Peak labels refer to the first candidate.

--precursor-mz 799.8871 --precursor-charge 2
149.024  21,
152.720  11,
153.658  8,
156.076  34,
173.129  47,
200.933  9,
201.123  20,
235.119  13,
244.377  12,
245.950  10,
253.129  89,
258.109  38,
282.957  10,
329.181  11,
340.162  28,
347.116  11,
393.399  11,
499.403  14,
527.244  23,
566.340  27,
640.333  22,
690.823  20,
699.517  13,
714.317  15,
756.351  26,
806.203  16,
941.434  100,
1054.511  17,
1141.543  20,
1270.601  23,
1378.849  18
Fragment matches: y1 = 156.076, y2 = 253.129, y3 = 340.162, y7 = 756.351, y9 = 941.434, y10 = 1054.511, y11 = 1141.543, y12 = 1270.601, b2 = 201.123, b3 = 329.181, y2-H2O = 235.119, y13-H2O²⁺ = 690.823, b5-H2O = 527.244, b6-H2O = 640.333, a2 = 173.129, int(QE) = 258.109
Proposed peptide: SIQESLGQSESLSPH [99%]
Modifications: none
Chemical formula: C66H107N19O27
Theoretical neutral mass: 1597.7584 Da
Measured neutral mass: 1597.760 Da
Termini: one end was not made by the enzyme

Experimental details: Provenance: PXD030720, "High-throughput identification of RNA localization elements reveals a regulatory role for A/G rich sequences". The sample was sourced from Mus musculus. Sample details: material: RNA pull-down eluate from differentiated neuronal cell lysate; extract: desthiobiotinylated RNA affinity purification. Enzyme used for proteolysis: trypsin. The instrument used was Q Exactive HF. Fragment peaks have been charge-reduced to 1+ wherever their charge could be determined.